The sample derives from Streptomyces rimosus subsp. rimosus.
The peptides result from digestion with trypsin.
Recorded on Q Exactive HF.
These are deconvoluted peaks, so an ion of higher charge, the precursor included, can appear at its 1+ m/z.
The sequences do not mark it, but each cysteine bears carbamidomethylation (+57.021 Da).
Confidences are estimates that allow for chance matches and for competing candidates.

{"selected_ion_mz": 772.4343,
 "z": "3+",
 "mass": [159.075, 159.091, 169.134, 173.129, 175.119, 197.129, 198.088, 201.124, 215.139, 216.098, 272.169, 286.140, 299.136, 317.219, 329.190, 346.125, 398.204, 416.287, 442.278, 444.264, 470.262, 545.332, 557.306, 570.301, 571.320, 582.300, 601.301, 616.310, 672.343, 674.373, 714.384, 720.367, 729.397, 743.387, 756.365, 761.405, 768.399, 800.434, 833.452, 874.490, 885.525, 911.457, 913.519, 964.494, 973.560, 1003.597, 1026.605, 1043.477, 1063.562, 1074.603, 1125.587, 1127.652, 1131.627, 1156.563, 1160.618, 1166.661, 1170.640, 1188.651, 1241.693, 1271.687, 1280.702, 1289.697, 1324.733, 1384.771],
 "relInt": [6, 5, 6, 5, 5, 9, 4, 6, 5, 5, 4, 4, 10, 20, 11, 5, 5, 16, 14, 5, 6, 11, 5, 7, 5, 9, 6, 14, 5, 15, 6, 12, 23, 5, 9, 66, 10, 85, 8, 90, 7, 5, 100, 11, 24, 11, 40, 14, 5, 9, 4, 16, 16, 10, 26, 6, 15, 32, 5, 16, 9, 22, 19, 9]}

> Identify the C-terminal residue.
Lysine, i.e. K.

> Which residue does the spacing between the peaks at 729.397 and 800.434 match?
The residue matching the gap of 71.037 is alanine (A), residue mass 71.037.

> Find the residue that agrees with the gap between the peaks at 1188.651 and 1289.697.
Spacing 101.046 -> threonine (T), residue mass 101.048.

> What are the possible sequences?
KAMLGDIAILTGGTVISEEVGLK [confident]

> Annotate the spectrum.
913.519: b9
874.490: y8
800.434: b8
761.405: y7
1026.605: b10
1188.651: y12
973.560: y9
729.397: b7
1289.697: y13
317.219: y3
1324.733: b14-H2O
1271.687: y13-H2O
416.287: y4
1131.627: y11
1127.652: b11
1170.640: y12-H2O
674.373: y6
616.310: b6
545.332: y5
1074.603: y10
1384.771: y14-H2O
197.129: internal LT-H2O
885.525: a9
1166.661: b12-H2O
159.075: internal TG
201.124: internal TV
346.125: internal SEE
215.139: internal LT
216.098: internal TGG
444.264: b4
557.306: y11-H2O²⁺
1241.693: b13
173.129: internal TV-CO
286.140: internal LGD
198.088: internal TGG-H2O

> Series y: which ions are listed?
y3, y4, y5, y6, y7, y8, y9, y10, y11, y12 and y13.

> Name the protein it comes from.
Chaperonin GroEL (groL1, A0ABY3Z162), residues 284 to 306.

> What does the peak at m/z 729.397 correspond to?
Ion b7 is the peak at m/z 729.397: the first 7 residues (KAMLGDI), charge 1+.